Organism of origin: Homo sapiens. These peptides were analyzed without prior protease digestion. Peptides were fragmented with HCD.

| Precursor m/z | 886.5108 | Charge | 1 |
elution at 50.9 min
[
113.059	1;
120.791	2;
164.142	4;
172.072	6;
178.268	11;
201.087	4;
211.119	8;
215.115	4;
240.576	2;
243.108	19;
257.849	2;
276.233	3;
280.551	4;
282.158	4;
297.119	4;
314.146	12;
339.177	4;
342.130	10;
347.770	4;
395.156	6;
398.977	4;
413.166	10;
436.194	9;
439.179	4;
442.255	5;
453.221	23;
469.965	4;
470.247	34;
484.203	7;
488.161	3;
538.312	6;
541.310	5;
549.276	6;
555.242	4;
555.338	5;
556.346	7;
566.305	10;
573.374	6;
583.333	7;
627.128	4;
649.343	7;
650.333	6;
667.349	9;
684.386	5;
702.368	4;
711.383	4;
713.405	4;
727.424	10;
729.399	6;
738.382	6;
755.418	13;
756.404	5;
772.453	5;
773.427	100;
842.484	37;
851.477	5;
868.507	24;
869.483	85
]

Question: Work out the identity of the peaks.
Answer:
* 573.374 = y5
* 172.072 = b2
* 243.108 = b3
* 314.146 = b4
* 470.247 = b5
* 583.333 = b6
* 684.386 = b7
* 755.418 = b8
* 556.346 = y5-NH3
* 297.119 = b4-NH3
* 453.221 = b5-NH3
* 566.305 = b6-NH3
* 667.349 = b7-NH3
* 738.382 = b8-NH3
* 215.115 = a3
* 442.255 = a5
* 555.338 = a6
* 727.424 = a8
* 868.507 = p-H2O
* 869.483 = p-NH3

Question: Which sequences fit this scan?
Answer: NGAARLTAL, firm

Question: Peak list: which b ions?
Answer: b2, b3, b4, b5, b6, b7 and b8.

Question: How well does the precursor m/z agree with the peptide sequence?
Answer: The m/z should be 886.5105 in theory, so the error is +0.3 ppm.

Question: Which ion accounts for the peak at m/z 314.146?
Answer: At m/z 314.146 the ion is b4, which denotes the first 4 residues (NGAA), charge 1+.

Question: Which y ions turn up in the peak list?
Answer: y5.